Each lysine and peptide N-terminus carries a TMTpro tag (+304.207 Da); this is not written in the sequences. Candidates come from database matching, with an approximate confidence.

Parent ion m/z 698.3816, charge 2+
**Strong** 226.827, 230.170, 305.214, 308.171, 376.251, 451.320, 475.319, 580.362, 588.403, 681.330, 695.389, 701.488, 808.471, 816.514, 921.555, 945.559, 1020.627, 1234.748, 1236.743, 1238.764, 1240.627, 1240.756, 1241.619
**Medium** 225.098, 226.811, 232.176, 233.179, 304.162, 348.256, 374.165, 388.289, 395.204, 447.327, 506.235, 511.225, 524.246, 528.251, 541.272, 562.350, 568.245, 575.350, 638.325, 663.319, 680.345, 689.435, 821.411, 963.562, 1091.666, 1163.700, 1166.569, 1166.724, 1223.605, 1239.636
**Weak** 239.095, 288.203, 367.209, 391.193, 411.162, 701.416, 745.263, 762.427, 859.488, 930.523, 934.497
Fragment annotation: 288.203 (y2) | 575.350 (y5) | 821.411 (b4) | 934.497 (b5) | 305.214 (tag ion)
What it could be:
1. SNWELSSLR - good
PTMs: only the fixed ones; Elemental formula: C55[13C]7H99N15[15N]2O19; Precursor mass error: +0.6 ppm; Explained intensity: 4%; Cleavages seen: 3 of 8; Precursor neutral mass: 1394.749 Da; Order taken from the database: S1-E4, L8-R9
Likely interfering peptide: AVLLDEK, charge 2, m/z 698.44; its peaks: 451.320 (y1) | 475.319 (b2) | 580.362 (y2) | 588.403 (b3) | 695.389 (y3) | 701.488 (b4) | 808.471 (y4) | 816.514 (b5) | 921.555 (y5) | 945.559 (b6) | 1020.627 (y6)

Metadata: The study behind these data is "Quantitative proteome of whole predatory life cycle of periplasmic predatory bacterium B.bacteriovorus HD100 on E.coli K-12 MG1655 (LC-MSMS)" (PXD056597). The sample was prepared from Bdellovibrio bacteriovorus HD100. The sample: strain: HD100 and K-12 MG1655; material: cell pellet; genotype: wild type; medium: Ca/HEPES buffer. Digest: trypsin. Acquisition was done on Orbitrap Fusion Lumos.